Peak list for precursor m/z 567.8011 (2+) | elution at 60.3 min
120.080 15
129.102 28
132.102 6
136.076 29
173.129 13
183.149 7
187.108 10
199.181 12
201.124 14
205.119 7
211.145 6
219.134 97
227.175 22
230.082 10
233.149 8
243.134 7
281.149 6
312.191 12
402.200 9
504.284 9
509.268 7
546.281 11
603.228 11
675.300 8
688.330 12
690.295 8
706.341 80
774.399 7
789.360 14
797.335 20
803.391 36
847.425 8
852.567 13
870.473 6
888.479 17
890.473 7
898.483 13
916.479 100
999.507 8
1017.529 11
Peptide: KLFDSDPITV (99%)
Modified residues: none
Chemical formula: C52H83N11O17
Precursor mass error: -8.1 ppm
Organism: Homo sapiens
Observed mass: 1133.588 Da
Ions assigned:
916.479  b8
219.134  y2
706.341  b6
803.391  b7
888.479  a8
120.080  imm(F)
201.124  y2-H2O
688.330  b6-H2O
312.191  int. PIT
1017.529  b9
402.200  b7^2
504.284  b4
999.507  b9-H2O
183.149  int. PI-CO
509.268  b9^2
211.145  int. PI

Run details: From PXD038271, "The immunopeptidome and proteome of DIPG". Biological source: Homo sapiens. Experimental condition: strain: SU-DIPG35; material: cultured cells; health: diffuse intrinsic pontine glioma; medium: tumor stem medium; extract: HLA-A2 peptide pull-down (BB7.2); method: Q Exactive Plus, nanoLC-MS/MS DDA. Protease: none.